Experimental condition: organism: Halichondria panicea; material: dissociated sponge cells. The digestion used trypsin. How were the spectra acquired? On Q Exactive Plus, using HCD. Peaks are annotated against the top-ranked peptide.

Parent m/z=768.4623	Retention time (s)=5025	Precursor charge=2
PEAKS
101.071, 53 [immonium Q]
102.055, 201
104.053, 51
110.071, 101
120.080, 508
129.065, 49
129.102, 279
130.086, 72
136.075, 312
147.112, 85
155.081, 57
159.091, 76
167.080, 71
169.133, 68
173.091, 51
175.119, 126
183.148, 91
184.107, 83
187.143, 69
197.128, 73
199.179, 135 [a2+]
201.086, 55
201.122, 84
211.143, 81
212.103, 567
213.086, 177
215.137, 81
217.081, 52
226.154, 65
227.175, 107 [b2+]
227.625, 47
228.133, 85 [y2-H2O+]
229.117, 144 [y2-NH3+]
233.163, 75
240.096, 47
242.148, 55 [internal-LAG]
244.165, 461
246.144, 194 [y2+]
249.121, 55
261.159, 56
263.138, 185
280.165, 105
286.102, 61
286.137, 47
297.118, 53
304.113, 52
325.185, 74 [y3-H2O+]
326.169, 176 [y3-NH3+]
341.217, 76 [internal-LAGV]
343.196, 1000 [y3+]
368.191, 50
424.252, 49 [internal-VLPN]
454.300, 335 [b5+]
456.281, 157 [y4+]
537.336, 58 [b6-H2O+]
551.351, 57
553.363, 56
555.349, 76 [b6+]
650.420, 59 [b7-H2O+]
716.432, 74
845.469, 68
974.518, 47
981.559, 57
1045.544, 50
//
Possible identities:
1. LLAGVTIAQGGVLPNI (confidence 0.90)
Formula: C70H122N18O20
Intensity explained: 35%
Bonds covered: 6 of 15
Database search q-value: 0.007
Specificity: one end was not made by the enzyme